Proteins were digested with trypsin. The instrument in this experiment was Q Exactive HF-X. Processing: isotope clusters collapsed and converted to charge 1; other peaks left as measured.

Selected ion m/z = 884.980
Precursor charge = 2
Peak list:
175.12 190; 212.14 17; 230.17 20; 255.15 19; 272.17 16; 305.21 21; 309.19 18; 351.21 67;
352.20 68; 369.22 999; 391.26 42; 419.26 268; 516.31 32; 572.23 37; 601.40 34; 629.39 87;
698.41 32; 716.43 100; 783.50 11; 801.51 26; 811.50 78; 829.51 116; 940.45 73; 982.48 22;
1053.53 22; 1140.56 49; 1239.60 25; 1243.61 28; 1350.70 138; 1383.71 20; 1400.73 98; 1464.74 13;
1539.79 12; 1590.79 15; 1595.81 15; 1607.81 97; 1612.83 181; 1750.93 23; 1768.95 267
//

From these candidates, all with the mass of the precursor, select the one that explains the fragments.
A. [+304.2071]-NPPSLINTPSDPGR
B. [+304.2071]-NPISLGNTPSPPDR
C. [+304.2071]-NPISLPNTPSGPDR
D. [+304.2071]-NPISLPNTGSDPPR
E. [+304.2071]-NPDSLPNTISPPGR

Option D. Tally of matched b and y ions: 4 for A, 10 for B, 10 for C, 13 for D and 4 for E.

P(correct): 0.99
Annotated peaks:
- y1, 175.12
- y2, 272.17
- y3, 369.22
- y9, 940.45
- y10, 1053.53
- y11, 1140.56
- y13, 1350.70
- b1, 419.26
- b2, 516.31
- b3, 629.39
- b4, 716.43
- b5, 829.51
- b11, 1400.73
- y2-17, 255.15
- y3-18, 351.21
- y3-17, 352.20
- b4-18, 698.41
- b5-18, 811.50
- b11-17, 1383.71
- a1, 391.26
- a3, 601.40
- a5, 801.51
- prec, 1768.95
- PNTGSD internal, 572.23
- whole tag, 305.21